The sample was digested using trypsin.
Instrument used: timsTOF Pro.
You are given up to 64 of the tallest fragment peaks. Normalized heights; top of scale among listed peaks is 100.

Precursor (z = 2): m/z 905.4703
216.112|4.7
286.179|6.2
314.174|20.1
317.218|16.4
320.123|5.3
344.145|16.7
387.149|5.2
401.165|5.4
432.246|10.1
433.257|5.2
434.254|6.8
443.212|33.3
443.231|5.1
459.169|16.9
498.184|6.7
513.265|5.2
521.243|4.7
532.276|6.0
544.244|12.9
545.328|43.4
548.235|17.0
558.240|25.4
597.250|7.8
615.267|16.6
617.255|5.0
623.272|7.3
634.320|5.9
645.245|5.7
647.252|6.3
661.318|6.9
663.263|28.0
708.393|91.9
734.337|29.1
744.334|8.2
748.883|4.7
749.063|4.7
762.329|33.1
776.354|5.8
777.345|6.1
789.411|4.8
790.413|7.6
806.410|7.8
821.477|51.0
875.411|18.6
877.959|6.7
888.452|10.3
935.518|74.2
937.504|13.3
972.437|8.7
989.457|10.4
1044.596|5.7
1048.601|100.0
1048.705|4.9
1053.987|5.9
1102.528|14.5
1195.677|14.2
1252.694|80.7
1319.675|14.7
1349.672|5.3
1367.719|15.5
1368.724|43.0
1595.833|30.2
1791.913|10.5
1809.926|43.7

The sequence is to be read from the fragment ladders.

Taking the precursor at m/z 905.4703 with its charge of 2+, we get a neutral mass of 1808.926 Da.

y ladder, read from the C-terminal end, beginning with water plus a proton (19.018):
y 317.218: +298.200 = a gap that this step does not resolve
y 432.246: +115.028 = D
y 545.328: +113.082 = L/I
y 708.393: +163.065 = Y
y 821.477: +113.084 = L/I
y 935.518: +114.041 = N
y 1048.601: +113.083 = L/I
y 1195.677: +147.076 = F
y 1252.694: +57.017 = G
y 1367.719: +115.025 = D
y 1595.833: +228.114 = perhaps D + L/I, or E + V (order unknown)
MH+ minus the last y ion: 214.10 = perhaps D + V (order unknown)

b series, read from the N-terminus, starting from a proton (1.007):
b 314.174: +313.167 = a gap that this step does not resolve
b 443.212: +129.038 = E
b 558.240: +115.028 = D
b 615.267: +57.027 = G
b 762.329: +147.062 = F
b 875.411: +113.082 = L/I
b 989.457: +114.046 = N

Joining the ladders at b 314.174 and y 1595.833: 99.07 = V

These singly charged ions give only part of the sequence: <gap 214.10>VEDGFLNLYLD<gap 298.200>. Read L as L or I.

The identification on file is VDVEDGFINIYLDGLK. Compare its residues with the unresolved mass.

Gap 214.10 -> VD (214.095)
Gap 298.200 -> GLK (298.200)
The whole peptide comes to 1808.920 Da, against 1808.926 measured.

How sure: 0.99
What each peak is: 317.22 y3, 432.25 y4, 545.33 y5, 708.39 y6, 821.48 y7, 935.52 y8, 1048.60 y9, 1195.68 y10, 1252.69 y11, 1367.72 y12, 748.88 y13++, 1595.83 y14, 314.17 b3, 443.21 b4, 558.24 b5, 615.27 b6, 762.33 b7, 875.41 b8, 989.46 b9, 789.41 y14-H2O++, 597.25 b6-H2O, 972.44 b9-NH3, 286.18 a3, 734.34 a7, 1809.93 p, 320.12 int DGF, 344.15 int DVE, 401.17 int VEDG, 459.17 int DVED